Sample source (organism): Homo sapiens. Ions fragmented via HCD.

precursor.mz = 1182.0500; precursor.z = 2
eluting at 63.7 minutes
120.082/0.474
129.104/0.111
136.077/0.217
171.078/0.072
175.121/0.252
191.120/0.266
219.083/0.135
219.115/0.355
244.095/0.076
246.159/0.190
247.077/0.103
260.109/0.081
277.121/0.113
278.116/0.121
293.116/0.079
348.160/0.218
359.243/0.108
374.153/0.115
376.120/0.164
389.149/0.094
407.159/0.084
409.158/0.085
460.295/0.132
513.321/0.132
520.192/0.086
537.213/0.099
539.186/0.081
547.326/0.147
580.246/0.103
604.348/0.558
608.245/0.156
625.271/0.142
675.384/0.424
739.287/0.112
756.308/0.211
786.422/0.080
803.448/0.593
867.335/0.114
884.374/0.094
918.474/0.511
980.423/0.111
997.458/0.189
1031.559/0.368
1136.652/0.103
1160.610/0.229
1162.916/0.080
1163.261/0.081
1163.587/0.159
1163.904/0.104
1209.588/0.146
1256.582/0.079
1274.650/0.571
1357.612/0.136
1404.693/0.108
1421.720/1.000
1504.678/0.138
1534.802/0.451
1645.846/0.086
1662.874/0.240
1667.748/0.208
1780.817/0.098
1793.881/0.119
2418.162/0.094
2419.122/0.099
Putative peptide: FEYNM[Oxidation]QIFNELDQAGSTLAR
Confidence in the match: 90%
Lower-ranked matches: -
Modifications: oxidation on M5
Calculated monoisotopic mass: 2362.0900 Da
Error: -1.9 ppm
Matched intensity: 59%
Protein match: Heme oxygenase 2 (HMOX2, P30519)
Species: Homo sapiens
Neutral mass: 2362.085 Da
Interpreted peaks:
y(1): 175.121
y(2): 246.159
y(3): 359.243
y(4): 460.295
y(5): 547.326
y(6): 604.348
y(7): 675.384
y(8): 803.448
y(9): 918.474
y(10): 1031.559
y(11): 1160.610
y(12): 1274.650
y(13): 1421.720
y(14): 1534.802
y(15): 1662.874
b(2): 277.121
y(8)-NH3: 786.422
y(13)-NH3: 1404.693
y(15)-NH3: 1645.846
NE internal: 244.095
YN internal: 278.116
EY internal: 293.116
EYN-H2O internal: 389.149
EYN internal: 407.159
imm. F: 120.082
imm. Y: 136.077